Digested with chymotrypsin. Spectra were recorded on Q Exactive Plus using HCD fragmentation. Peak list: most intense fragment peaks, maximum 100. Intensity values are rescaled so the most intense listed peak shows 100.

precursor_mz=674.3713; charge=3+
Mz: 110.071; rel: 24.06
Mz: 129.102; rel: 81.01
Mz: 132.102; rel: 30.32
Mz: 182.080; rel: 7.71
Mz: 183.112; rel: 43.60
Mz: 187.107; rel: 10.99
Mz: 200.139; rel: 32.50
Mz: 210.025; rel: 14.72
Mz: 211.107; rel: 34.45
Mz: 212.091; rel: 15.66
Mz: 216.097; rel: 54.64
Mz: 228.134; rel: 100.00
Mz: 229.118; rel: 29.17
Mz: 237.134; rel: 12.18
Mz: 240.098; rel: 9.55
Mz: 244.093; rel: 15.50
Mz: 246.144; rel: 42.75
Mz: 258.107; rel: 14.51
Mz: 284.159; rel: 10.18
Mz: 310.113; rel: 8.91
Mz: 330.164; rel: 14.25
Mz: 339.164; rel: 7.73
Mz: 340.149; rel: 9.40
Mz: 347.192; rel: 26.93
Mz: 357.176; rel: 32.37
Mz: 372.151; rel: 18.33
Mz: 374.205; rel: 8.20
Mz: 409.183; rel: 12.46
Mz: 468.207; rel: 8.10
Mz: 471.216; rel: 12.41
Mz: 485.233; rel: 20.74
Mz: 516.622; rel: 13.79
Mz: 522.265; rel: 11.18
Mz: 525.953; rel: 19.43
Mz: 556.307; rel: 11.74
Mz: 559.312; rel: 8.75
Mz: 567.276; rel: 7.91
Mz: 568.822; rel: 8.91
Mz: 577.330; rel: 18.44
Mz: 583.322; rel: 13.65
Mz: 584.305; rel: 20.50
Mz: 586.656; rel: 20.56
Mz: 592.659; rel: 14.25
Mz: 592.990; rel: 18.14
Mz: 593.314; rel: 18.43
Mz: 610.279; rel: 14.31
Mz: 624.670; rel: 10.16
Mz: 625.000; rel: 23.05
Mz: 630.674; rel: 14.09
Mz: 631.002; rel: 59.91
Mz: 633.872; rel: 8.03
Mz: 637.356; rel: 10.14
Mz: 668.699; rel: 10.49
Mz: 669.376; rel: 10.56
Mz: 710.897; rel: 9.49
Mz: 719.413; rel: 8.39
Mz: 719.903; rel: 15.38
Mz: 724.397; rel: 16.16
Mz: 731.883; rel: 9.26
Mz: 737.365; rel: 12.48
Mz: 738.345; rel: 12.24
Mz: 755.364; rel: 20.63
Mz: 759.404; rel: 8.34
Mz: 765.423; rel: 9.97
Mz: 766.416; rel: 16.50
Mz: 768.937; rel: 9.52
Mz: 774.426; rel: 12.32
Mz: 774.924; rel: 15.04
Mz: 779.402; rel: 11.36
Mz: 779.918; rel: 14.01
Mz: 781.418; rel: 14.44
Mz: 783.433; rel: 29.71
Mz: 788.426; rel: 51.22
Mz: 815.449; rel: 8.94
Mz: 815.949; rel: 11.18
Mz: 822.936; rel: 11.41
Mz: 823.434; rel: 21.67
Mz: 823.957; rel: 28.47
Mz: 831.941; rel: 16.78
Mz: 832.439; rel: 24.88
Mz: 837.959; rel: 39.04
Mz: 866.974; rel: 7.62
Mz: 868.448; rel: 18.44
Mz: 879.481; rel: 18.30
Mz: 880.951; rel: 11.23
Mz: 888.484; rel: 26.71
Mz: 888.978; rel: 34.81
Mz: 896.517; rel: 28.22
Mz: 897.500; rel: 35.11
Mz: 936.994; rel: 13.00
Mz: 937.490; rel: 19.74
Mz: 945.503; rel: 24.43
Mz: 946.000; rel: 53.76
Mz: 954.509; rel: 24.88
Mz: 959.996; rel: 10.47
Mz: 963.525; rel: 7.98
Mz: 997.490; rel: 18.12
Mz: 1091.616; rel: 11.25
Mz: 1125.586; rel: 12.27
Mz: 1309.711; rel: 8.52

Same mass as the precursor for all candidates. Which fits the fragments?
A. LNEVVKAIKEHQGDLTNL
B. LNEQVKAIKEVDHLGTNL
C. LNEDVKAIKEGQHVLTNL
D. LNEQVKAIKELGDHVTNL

Choice D (LNEQVKAIKELGDHVTNL). How many b and y ions does each candidate match? 12 for A, 21 for B, 12 for C and 25 for D.

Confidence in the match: firm
What each peak is: 110.07 [imm H] | 132.10 [y1] | 200.14 [a2] | 211.11 [b2-NH3] | 216.10 [int(TN)] | 228.13 [b2] | 229.12 [y2-NH3] | 237.13 [int(HV)] | 240.10 [int(EQ-H2O)] | 244.09 [int(NE)] | 246.14 [y2] | 258.11 [int(EQ)] | 310.11 [int(GDH)] | 330.16 [y3-NH3] | 339.16 [b3-H2O] | 340.15 [b3-NH3] | 347.19 [y3] | 357.18 [b3] | 372.15 [int(NEQ)] | 409.18 [int(GDHV)] | 468.21 [b4-NH3] | 471.22 [int(NEQV)] | 485.23 [b4] | 556.31 [a5] | 567.28 [b5-NH3] | 568.82 [b10-NH3^2] | 577.33 [b10^2] | 583.32 [y5] | 584.31 [b5] | 633.87 [b11^2] | 668.70 [p-NH3^3] | 710.90 [b13-H2O^2] | 719.41 [y13^2] | 719.90 [b13^2] | 737.37 [y7-H2O] | 738.35 [y7-NH3] | 755.36 [y7] | 765.42 [b7-H2O] | 766.42 [b7-NH3] | 768.94 [y14^2] | 779.92 [b14-NH3^2] | 783.43 [b7] | 788.43 [b14^2] | 823.96 [y15-H2O^2] | 837.96 [b15^2] | 868.45 [y8] | 879.48 [b8-NH3] | 888.48 [b16^2] | 888.98 [y16-NH3^2] | 896.52 [b8] | 936.99 [b17-NH3^2] | 937.49 [b17-NH3^2 iso1] | 945.50 [b17^2] | 946.00 [y17-NH3^2] | 954.51 [y17^2] | 997.49 [y9] | 1125.59 [y10] | 1309.71 [y12]